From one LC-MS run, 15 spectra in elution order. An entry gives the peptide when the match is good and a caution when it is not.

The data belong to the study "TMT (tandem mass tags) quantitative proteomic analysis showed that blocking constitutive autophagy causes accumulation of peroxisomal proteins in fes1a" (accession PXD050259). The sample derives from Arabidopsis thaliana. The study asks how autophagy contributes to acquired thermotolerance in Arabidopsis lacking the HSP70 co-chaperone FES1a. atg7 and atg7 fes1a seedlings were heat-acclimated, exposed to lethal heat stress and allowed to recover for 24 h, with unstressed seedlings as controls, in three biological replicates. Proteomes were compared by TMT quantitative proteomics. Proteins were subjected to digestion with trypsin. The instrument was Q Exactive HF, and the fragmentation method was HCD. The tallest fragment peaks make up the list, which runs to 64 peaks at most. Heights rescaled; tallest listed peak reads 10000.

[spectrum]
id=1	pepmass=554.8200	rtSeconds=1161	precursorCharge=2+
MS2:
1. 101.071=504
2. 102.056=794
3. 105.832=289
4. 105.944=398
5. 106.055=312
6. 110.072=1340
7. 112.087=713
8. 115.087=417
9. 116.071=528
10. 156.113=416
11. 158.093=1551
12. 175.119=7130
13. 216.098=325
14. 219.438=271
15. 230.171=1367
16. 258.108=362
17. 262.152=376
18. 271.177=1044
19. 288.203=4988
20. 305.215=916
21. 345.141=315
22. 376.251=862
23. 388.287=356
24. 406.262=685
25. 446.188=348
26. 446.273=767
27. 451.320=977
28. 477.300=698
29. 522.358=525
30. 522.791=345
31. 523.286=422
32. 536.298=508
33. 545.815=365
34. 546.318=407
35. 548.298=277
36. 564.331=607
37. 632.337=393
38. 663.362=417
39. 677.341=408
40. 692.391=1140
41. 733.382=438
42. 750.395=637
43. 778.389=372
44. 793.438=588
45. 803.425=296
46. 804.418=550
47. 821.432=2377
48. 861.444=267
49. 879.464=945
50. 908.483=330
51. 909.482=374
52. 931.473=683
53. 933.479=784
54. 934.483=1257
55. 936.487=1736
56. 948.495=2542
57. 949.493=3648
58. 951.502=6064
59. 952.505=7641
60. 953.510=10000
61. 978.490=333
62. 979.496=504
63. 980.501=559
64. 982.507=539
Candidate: (+304.21)-ATSQEIR (fairly high)
Theoretical neutral mass: 1107.6209 Da
Bonds covered: 6 of 6
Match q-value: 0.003
Residues the ladder does not order: none
Identified fragments: 101.07 imm Q, 102.06 imm E, 112.09 imm R-NH3, 158.09 y(1)-NH3, 175.12 y(1), 271.18 y(2)-NH3, 288.20 y(2), 305.22 tag ion, 345.14 int(SQE), 376.25 b(1), 446.19 int(TSQE), 477.30 b(2), 545.82 p-H2O^2, 546.32 b(3)-H2O, 564.33 b(3), 632.34 y(5), 692.39 b(4), 733.38 y(6), 793.44 a(5), 803.43 b(5)-H2O, 821.43 b(5)

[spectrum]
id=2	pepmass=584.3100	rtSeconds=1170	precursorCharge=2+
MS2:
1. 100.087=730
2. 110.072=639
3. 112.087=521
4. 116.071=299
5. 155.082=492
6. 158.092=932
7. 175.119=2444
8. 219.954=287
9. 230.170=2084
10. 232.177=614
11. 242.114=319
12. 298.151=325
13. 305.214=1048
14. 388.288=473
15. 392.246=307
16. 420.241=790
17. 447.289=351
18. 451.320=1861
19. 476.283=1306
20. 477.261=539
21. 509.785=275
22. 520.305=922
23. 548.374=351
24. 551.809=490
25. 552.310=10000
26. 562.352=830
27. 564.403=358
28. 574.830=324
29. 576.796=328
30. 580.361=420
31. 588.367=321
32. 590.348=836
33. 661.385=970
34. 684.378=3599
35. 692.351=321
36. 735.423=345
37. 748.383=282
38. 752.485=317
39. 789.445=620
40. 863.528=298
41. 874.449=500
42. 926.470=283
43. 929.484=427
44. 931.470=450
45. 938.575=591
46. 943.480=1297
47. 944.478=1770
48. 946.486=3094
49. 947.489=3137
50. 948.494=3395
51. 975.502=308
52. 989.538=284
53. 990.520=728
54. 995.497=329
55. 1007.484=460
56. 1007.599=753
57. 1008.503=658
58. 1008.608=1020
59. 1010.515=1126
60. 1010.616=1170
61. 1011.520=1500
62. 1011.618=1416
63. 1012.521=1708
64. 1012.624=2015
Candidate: (+304.21)-DGIAQGM(+15.99)R (fairly high)
Theoretical neutral mass: 1166.6038 Da
Bonds covered: 6 of 7
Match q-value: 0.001
Residues the ladder does not order: G6-M7
Identified fragments: 112.09 imm R-NH3, 158.09 y(1)-NH3, 175.12 y(1), 305.21 tag ion, 392.25 a(1), 420.24 b(1), 477.26 b(2), 552.31 p-CH4SO^2, 562.35 a(3), 590.35 b(3), 661.39 b(4), 684.38 y(7)-CH4SO, 748.38 y(7), 789.45 b(5), 975.50 b(7)-H2O

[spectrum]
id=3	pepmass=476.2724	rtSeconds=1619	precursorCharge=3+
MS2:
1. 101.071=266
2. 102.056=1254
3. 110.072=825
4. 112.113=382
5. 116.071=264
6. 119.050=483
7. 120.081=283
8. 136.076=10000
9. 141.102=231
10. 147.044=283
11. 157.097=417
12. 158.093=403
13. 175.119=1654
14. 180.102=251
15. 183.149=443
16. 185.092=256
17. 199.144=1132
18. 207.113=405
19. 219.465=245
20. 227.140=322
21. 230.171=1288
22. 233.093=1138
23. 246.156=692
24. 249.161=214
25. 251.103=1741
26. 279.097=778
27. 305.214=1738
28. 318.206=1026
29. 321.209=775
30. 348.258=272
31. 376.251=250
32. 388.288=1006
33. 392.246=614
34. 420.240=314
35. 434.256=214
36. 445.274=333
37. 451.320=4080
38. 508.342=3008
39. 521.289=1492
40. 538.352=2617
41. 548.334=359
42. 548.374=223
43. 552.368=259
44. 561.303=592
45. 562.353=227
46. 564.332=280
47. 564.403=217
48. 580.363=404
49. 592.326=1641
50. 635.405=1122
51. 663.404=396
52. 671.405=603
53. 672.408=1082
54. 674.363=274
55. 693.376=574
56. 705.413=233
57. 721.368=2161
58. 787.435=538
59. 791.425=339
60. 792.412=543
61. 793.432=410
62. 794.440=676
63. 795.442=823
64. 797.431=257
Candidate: (+304.21)-SEAEAPSK(+304.21) (fairly high)
Theoretical neutral mass: 1425.7961 Da
Bonds covered: 7 of 7
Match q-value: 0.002
Residues the ladder does not order: none
Identified fragments: 102.06 imm E, 305.21 tag ion, 318.21 y(3)^2, 392.25 b(1), 451.32 y(1), 521.29 b(2), 538.35 y(2), 564.33 a(3), 592.33 b(3), 635.41 y(3), 693.38 a(4), 721.37 b(4), 792.41 b(5)

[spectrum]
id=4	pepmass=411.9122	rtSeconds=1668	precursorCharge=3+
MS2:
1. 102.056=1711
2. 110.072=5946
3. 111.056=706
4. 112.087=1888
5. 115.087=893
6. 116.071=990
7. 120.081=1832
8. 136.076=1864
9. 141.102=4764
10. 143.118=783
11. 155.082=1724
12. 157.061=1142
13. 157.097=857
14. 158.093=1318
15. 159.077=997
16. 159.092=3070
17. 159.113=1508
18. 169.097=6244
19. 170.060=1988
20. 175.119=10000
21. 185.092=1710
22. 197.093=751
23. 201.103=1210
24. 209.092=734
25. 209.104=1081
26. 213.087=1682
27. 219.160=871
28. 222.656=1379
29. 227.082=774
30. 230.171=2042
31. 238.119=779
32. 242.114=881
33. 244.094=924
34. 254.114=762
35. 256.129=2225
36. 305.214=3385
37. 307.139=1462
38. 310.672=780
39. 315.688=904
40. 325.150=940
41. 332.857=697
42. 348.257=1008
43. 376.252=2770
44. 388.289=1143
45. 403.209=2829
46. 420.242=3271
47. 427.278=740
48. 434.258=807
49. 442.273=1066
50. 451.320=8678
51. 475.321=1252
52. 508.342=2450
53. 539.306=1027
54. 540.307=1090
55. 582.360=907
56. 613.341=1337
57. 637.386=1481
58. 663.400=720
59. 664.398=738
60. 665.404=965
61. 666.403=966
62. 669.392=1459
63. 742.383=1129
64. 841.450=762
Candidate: (+304.21)-AVEGELRR (fairly high)
Theoretical neutral mass: 1232.7162 Da
Bonds covered: 5 of 7
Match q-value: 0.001
Residues the ladder does not order: G4-E5, L6-R7
Identified fragments: 102.06 imm E, 112.09 imm R-NH3, 158.09 y(1)-NH3, 175.12 y(1), 222.66 y(3)^2, 305.21 tag ion, 315.69 y(5)^2, 348.26 a(1), 376.25 b(1), 427.28 y(3)-NH3, 475.32 b(2), 613.34 y(5)-NH3, 742.38 y(6)-NH3, 841.45 y(7)-NH3

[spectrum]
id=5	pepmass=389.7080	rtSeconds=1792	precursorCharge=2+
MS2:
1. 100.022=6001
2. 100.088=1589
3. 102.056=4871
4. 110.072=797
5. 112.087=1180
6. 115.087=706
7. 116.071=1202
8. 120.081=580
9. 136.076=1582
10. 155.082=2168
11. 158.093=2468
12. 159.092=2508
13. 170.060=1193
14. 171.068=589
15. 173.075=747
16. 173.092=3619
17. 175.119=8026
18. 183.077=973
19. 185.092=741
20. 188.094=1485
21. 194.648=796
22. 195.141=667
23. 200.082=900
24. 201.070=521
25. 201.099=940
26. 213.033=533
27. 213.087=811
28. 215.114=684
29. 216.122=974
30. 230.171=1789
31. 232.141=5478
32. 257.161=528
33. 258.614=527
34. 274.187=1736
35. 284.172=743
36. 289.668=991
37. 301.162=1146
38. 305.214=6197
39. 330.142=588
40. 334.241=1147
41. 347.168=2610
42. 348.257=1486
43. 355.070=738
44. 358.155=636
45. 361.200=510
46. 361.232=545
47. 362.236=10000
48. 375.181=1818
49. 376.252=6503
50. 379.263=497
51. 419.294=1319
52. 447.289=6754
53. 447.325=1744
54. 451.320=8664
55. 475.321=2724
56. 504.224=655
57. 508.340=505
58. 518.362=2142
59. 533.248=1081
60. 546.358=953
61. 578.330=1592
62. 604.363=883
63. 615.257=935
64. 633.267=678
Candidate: unidentified

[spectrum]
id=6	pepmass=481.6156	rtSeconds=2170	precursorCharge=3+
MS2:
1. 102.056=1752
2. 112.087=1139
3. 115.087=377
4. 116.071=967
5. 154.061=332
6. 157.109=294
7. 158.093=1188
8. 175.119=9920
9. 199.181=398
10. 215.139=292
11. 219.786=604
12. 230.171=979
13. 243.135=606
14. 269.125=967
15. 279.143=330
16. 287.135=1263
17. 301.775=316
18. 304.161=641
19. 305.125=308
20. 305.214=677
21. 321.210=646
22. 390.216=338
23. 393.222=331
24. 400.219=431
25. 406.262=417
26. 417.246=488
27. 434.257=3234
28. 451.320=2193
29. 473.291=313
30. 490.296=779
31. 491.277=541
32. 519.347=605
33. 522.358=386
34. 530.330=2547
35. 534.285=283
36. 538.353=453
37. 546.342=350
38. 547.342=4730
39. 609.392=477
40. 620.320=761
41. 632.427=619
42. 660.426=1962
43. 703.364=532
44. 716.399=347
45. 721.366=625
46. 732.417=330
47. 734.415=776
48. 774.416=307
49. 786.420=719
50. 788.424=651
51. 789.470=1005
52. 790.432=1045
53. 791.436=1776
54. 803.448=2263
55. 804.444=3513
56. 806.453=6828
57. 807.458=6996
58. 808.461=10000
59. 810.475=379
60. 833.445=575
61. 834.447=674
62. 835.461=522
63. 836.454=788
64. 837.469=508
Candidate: (+304.21)-EGETISAK(+304.21) (fairly high)
Theoretical neutral mass: 1441.8274 Da
Bonds covered: 7 of 7
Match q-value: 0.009
Residues the ladder does not order: none
Identified fragments: 102.06 imm E, 305.21 tag ion, 406.26 a(1), 434.26 b(1), 451.32 y(1), 491.28 b(2), 522.36 y(2), 609.39 y(3), 620.32 b(3), 703.36 b(4)-H2O, 721.37 b(4), 806.45 a(5), 807.46 a(5) 13C, 834.45 b(5)

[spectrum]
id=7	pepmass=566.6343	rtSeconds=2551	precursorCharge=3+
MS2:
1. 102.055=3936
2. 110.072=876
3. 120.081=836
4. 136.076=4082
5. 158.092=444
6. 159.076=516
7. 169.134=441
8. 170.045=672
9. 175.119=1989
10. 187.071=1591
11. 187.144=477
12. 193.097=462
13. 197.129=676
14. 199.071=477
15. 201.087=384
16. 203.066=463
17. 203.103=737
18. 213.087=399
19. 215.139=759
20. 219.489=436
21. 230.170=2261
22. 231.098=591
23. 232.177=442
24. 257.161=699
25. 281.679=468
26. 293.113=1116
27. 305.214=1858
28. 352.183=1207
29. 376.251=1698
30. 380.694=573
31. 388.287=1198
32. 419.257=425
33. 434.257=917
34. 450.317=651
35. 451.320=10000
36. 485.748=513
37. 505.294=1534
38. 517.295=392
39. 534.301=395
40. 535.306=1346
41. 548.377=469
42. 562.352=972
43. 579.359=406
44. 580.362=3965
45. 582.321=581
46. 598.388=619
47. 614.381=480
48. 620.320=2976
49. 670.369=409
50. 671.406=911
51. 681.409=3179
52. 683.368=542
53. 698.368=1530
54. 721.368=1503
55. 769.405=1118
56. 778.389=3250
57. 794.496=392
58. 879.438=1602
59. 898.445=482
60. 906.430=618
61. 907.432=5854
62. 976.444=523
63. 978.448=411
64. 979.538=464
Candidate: (+304.21)-ETYAEEGYK(+304.21) (high)
Theoretical neutral mass: 1696.8805 Da
Bonds covered: 8 of 8
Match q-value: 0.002
Residues the ladder does not order: none
Identified fragments: 102.06 imm E, 136.08 imm Y, 305.21 tag ion, 434.26 b(1), 451.32 y(1), 517.30 b(2)-H2O, 535.31 b(2), 614.38 y(2), 670.37 a(3), 671.41 y(3), 698.37 b(3), 769.41 b(4), 898.45 b(5)

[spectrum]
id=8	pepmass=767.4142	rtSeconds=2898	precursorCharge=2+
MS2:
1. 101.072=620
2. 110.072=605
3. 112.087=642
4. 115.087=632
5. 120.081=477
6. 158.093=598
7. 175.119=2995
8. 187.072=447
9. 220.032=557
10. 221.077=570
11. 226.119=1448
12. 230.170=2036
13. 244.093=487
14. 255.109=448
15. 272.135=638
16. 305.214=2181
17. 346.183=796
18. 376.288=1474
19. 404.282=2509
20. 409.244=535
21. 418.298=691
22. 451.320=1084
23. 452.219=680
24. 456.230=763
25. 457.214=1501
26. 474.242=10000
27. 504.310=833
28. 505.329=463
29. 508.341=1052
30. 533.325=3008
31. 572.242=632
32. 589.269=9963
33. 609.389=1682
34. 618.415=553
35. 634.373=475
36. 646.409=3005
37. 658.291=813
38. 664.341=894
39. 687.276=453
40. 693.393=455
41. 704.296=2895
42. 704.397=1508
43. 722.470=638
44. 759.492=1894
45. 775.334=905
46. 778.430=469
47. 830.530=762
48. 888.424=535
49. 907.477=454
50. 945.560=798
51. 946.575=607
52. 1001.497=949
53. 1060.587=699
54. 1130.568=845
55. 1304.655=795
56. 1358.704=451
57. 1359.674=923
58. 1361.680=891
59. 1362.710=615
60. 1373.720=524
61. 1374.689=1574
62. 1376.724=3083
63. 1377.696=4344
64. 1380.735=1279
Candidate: (+304.21)-LDLSHNNFGGR (very low)
Identified fragments: 110.07 imm H, 112.09 imm R-NH3, 120.08 imm F, 158.09 y(1)-NH3, 175.12 y(1), 272.14 y(3)-NH3, 305.21 tag ion, 418.30 b(1), 505.33 a(2), 533.33 b(2), 618.42 a(3), 646.41 b(3), 1001.50 y(9)

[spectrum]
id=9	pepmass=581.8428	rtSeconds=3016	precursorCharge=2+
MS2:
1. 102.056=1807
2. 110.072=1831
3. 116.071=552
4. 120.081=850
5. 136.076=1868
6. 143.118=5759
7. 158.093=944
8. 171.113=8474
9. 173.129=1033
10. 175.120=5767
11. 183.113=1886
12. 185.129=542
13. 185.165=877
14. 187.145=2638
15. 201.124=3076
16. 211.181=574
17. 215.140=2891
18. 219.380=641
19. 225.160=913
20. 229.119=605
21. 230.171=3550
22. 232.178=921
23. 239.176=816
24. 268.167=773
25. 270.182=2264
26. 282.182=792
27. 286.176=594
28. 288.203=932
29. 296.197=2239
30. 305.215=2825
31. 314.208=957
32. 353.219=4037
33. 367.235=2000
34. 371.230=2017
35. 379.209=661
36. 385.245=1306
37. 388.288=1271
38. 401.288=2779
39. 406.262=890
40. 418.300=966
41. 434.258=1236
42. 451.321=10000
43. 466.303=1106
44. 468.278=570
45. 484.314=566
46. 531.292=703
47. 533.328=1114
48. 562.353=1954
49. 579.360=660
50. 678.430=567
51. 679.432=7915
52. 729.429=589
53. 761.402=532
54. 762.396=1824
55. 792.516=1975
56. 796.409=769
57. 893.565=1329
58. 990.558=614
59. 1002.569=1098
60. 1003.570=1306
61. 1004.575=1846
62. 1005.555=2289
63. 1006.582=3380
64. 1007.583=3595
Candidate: (+304.21)-ENVDILR (low)
Identified fragments: 102.06 imm E, 158.09 y(1)-NH3, 175.12 y(1), 288.20 y(2), 305.22 tag ion, 401.29 y(3), 406.26 a(1), 434.26 b(1), 729.43 y(6), 762.40 b(4)

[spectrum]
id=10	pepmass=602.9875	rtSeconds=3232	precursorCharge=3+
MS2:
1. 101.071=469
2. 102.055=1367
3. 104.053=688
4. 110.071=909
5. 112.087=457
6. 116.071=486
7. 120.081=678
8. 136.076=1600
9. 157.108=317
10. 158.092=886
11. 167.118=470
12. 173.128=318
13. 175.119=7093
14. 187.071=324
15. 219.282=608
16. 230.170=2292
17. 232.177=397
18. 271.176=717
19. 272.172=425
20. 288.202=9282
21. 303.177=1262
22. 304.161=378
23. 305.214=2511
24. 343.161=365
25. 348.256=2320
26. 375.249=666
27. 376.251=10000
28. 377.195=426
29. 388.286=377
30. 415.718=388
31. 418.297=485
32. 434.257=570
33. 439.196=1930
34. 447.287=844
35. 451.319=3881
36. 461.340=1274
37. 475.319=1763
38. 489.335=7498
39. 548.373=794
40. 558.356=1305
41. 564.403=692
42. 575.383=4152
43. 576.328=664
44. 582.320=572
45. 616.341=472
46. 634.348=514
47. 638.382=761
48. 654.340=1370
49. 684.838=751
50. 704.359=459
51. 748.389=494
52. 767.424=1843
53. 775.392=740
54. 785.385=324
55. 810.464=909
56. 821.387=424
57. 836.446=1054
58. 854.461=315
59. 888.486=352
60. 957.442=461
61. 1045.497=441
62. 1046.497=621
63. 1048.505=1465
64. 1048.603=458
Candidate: (+304.21)-AAEQGSALATAVEER (medium)
Identified fragments: 101.07 imm Q, 102.06 imm E, 112.09 imm R-NH3, 157.11 y(1)-H2O, 158.09 y(1)-NH3, 175.12 y(1), 304.16 y(2), 305.21 tag ion, 348.26 a(1), 376.25 b(1), 447.29 b(2), 576.33 b(3), 704.36 y(6), 775.39 y(7), 888.49 y(8)

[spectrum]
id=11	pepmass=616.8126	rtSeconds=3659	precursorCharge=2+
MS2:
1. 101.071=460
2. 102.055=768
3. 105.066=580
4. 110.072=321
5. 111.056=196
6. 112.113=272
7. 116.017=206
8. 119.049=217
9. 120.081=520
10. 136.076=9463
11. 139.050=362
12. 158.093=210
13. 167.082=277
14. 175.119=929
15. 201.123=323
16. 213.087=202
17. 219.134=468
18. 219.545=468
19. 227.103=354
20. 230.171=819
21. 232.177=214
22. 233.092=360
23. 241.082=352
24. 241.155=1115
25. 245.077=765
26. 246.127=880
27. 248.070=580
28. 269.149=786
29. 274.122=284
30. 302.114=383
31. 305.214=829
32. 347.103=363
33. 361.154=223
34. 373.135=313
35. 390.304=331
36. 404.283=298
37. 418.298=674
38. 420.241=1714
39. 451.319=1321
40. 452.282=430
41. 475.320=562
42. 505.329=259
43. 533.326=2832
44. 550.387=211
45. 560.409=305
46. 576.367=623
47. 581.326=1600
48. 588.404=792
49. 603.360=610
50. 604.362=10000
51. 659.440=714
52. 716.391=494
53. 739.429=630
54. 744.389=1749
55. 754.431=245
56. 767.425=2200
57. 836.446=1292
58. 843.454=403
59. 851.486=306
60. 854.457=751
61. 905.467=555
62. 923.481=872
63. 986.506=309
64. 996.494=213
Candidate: (+304.21)-DLAYSC(+57.02)LS (medium)
Identified fragments: 136.08 imm Y, 201.12 y(2)-H2O, 219.13 y(2), 246.13 int(C(+57.02)L-CO), 248.07 int(SC(+57.02)), 274.12 int(C(+57.02)L), 305.21 tag ion, 361.15 y(3)-H2O, 420.24 b(1), 505.33 a(2), 533.33 b(2), 576.37 a(3), 604.36 b(3), 739.43 a(4), 767.43 b(4), 836.45 b(5)-H2O, 854.46 b(5)

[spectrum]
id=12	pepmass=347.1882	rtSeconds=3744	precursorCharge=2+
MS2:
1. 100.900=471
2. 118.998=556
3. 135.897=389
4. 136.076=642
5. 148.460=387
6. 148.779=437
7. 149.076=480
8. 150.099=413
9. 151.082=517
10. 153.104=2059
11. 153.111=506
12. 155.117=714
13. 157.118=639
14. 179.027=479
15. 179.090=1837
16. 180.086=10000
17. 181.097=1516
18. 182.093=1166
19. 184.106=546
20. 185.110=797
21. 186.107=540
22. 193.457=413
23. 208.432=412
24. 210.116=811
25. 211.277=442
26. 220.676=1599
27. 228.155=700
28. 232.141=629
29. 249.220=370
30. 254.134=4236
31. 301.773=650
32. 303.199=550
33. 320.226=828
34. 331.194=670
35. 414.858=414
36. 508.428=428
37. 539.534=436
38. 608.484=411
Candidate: no confident match

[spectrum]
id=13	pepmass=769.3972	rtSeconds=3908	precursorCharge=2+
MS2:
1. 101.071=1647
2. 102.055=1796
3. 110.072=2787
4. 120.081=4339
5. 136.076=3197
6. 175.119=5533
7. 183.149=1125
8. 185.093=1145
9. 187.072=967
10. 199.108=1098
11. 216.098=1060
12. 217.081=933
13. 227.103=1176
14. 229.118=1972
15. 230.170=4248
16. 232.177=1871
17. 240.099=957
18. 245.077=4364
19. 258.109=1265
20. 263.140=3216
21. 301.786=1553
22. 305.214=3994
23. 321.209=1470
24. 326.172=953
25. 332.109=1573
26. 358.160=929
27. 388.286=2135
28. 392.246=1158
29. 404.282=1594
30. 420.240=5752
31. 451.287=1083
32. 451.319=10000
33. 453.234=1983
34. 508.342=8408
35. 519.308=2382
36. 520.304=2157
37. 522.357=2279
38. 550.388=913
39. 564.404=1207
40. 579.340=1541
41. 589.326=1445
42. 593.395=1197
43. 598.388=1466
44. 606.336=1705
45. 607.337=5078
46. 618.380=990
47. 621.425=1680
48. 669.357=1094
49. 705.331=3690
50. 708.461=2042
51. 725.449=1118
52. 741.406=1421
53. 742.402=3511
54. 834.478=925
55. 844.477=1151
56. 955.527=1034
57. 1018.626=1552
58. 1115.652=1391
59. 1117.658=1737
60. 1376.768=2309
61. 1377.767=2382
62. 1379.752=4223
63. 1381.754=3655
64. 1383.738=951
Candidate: not identified

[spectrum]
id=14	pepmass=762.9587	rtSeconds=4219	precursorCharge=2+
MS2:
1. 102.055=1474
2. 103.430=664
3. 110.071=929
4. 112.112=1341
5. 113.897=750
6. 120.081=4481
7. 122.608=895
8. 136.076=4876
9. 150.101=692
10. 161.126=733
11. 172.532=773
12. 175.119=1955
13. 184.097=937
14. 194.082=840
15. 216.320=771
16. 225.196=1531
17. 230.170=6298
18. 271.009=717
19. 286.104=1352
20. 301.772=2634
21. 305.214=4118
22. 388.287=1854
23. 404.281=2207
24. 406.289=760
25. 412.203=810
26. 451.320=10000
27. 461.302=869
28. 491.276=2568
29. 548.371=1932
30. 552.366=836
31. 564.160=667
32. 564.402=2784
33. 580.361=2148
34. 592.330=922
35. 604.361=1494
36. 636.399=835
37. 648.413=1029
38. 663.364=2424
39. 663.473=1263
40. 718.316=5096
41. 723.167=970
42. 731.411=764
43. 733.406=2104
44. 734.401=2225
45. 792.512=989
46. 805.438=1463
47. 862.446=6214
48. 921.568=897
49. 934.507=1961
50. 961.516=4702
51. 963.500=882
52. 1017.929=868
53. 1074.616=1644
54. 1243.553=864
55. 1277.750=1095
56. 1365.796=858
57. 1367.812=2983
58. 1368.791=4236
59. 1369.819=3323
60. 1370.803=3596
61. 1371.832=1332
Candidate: (+304.21)-GELEEVLK(+304.21) (fairly high)
Theoretical neutral mass: 1523.9056 Da
Bonds covered: 6 of 7
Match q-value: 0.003
Residues the ladder does not order: G1-E2
Identified fragments: 102.06 imm E, 305.21 tag ion, 451.32 y(1), 491.28 b(2), 564.40 y(2), 604.36 b(3), 663.47 y(3), 733.41 b(4), 792.51 y(4), 862.45 b(5), 921.57 y(5), 961.52 b(6)

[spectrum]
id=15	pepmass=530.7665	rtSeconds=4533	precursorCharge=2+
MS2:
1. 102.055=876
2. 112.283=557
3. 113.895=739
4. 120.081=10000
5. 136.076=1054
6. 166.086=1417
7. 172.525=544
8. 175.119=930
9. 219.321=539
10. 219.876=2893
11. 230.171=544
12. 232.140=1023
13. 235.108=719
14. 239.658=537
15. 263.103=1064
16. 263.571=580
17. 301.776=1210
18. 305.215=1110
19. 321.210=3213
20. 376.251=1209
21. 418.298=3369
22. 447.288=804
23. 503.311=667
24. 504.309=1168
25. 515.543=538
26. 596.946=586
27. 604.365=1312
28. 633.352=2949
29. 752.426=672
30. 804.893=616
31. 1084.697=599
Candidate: (+304.21)-AAGEFDF (medium)
Identified fragments: 102.06 imm E, 120.08 imm F, 166.09 y(1), 263.10 y(2)-H2O, 305.22 tag ion, 376.25 b(1), 447.29 b(2), 504.31 b(3), 633.35 b(4)